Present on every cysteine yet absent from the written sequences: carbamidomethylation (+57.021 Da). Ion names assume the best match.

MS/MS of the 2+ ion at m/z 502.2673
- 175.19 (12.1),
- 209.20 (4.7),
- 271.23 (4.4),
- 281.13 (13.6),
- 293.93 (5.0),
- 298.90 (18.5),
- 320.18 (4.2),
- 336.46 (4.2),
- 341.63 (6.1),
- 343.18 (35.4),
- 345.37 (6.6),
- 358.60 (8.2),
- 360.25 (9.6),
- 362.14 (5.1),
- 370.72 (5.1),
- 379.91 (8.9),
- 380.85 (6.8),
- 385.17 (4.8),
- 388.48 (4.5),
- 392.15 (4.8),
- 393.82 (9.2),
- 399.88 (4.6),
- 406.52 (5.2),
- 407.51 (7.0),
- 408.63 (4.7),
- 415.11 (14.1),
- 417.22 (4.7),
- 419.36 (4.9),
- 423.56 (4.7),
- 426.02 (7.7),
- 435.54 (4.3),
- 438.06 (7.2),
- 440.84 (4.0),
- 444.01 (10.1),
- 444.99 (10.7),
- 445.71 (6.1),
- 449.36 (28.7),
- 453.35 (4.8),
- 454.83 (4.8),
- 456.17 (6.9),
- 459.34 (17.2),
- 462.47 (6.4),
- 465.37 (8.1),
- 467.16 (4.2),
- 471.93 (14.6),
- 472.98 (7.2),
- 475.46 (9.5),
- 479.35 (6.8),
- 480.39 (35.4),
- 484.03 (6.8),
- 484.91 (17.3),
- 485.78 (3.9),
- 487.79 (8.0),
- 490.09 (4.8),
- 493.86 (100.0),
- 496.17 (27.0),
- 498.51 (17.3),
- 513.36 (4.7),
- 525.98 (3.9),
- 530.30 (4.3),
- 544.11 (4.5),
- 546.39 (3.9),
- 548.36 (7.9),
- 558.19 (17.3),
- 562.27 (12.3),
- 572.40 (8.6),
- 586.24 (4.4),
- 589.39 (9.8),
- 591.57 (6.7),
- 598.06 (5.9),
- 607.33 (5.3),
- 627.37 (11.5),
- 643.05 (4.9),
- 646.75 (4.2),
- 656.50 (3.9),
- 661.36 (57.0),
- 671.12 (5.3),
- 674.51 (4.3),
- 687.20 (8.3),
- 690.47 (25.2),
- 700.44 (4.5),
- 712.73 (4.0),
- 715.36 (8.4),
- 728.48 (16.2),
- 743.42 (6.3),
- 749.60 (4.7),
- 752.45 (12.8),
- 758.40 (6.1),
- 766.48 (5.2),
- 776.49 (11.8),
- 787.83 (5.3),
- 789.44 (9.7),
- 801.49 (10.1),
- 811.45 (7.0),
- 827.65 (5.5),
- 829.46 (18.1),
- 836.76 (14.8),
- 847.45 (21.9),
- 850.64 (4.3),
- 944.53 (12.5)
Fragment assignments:
ion	m/z
y1 +R	175.19
y5	548.36
y6 +I	661.36
y7 +D	776.49
y8 +A	847.45
b3 +RAD	343.18
b5 +IG	513.36
b6 +N	627.37
b7 +T	728.48
b8 +T	829.46
y3-NH3	360.25
y5-H2O	530.30
y7-H2O	758.40
b8-H2O	811.45
a7	700.44
a8	801.49
Best hit: RADIGNTTR (99%)
Mods: none | Formula: C39H70N16O15 | Mass error: -0.6 ppm | Share of listed intensity explained: 23% | Observed mass: 1002.520 Da

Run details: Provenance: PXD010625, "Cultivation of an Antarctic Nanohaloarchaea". Experimental condition: run type: fraction series; organism: Candidatus Nanohaloarchaeum antarcticus with Halorubrum lacusprofundi (enrichment co-culture); material: cells (whole cell protein extract); extract: SDS-PAGE gel slice, in-gel trypsin digest; fraction: gel slice below 52 kDa. The digesting enzyme was trypsin. Mass spectrometer used: Orbitrap Fusion Lumos. MS2 resolution: low (0.5 m/z tolerance).